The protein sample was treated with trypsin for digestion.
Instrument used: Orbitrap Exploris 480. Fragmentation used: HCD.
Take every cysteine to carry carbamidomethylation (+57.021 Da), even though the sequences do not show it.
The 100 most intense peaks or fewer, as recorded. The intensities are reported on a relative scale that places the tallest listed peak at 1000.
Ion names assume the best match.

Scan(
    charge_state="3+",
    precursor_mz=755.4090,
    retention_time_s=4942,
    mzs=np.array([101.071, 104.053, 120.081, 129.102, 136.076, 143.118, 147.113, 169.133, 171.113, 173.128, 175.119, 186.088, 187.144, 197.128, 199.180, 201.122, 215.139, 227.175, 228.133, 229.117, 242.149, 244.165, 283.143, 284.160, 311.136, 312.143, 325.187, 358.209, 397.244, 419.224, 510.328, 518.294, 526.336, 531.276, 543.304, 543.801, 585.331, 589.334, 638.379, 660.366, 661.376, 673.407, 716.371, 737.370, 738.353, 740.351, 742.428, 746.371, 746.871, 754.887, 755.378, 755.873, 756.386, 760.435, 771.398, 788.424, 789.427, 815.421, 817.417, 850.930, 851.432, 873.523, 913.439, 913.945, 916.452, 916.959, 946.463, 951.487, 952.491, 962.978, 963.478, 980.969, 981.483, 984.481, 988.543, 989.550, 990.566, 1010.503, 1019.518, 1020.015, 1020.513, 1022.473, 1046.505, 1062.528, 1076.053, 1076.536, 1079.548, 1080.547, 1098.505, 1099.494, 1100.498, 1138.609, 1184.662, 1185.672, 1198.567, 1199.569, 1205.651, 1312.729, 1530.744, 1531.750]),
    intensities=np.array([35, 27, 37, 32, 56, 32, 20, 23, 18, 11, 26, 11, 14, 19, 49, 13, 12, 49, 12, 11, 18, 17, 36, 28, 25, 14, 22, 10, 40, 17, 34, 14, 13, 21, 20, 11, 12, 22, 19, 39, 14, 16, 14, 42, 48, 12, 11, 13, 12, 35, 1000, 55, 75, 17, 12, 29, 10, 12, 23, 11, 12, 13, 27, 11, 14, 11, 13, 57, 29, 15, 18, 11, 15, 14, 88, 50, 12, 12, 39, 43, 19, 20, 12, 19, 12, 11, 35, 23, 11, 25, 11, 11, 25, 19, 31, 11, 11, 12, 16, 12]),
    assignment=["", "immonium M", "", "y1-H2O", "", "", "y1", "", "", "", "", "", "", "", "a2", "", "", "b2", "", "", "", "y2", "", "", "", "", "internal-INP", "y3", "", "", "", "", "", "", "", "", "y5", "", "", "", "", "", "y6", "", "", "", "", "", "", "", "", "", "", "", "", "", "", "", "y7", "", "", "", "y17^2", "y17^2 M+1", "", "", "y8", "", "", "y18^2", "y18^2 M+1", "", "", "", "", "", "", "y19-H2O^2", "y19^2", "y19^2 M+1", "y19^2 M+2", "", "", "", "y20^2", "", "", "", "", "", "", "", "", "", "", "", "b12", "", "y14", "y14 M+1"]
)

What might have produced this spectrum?
* ILLVGTHPSATDLETMNINPK | 0.90
Another precursor seems to contribute: KGQVLFSIDPVQYQAAVNSAK, 3+, precursor 755.07. Ions: 419.224 y4; 518.294 y5; 526.336 b5; 660.366 y7; 760.435 b7; 788.424 y8; 873.523 b8; 951.487 y9; 988.543 b9; 1079.548 y10; 1184.662 b11; 1312.729 b12